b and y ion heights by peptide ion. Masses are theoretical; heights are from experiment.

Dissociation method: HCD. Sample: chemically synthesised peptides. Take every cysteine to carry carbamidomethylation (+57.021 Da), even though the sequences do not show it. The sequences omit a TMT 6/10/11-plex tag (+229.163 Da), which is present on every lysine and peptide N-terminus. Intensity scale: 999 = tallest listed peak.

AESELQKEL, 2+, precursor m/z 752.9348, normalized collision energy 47
132.1019	10	y1
301.2073	500	b1
430.2499	599	b2
517.2819	360	b3
622.8661	20	b7^2
646.3245	999	b4
746.4610	140	y4
759.4086	320	b5
887.4672	230	b6
988.5876	20	y6
1075.6196	30	y7
1204.6622	30	y8

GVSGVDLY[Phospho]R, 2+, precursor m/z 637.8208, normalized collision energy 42
175.1190	699	y1
287.1917	340	b1
386.2601	250	b2
418.1486	110	y2
473.2921	170	b3
530.3136	420	b4
531.2327	839	y3
629.3820	150	b5
646.2596	90	y4
744.4089	999	b6
802.3495	80	y6
857.4930	120	b7
889.3815	140	y7
988.4500	40	y8

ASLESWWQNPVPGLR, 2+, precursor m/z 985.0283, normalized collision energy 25
175.1190	270	y1
288.2030	20	y2
301.2073	350	b1
345.2245	40	y3
388.2393	200	b2
442.2773	999	y4
501.3234	250	b3
541.3456	30	y5
630.3660	579	b4
638.3984	470	y6
717.3980	240	b5
752.4413	270	y7
880.4999	210	y8
903.4774	300	b6
1066.5792	300	y9
1089.5566	210	b7
1217.6152	240	b8
1252.6586	140	y10
1331.6582	380	b9
1339.6906	360	y11
1428.7109	40	b10
1468.7332	180	y12
1527.7793	470	b11
1581.8173	90	y13
1668.8492	140	y14

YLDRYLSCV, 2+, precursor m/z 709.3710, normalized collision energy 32
118.0863	40	y1
278.1169	649	y2
365.1489	280	y3
389.2265	340	b4^2
393.2336	460	b1
470.7581	160	b5^2
478.2330	50	y4
506.3176	190	b2
527.3002	280	b6^2
570.8162	260	b7^2
621.3445	999	b3
641.2963	20	y5
650.8315	519	b8^2
777.4457	50	b4
797.3975	679	y6
912.4244	110	y7
940.5090	30	b5
1025.5084	250	y8
1053.5930	60	b6
1140.6251	50	b7

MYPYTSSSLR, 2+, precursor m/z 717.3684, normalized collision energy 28
175.1190	450	y1
361.2107	799	b1
524.2740	969	b2
650.3468	60	y6
784.3901	180	b4
885.4378	110	b5
910.4629	999	y8
972.4698	110	b6
1059.5018	100	b7
1073.5262	529	y9
1146.5339	170	b8
1259.6179	120	b9

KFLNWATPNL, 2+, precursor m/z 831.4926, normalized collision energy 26
246.1448	100	y2
343.1976	899	y3
444.2453	180	y4
574.3550	120	b5^2
587.4281	40	b1
609.8736	330	b6^2
660.3975	999	b7^2
734.4965	20	b2
765.9453	130	b9^2
847.5806	40	b3
961.6235	50	b4
1147.7029	40	b5
1218.7400	120	b6
1319.7876	290	b7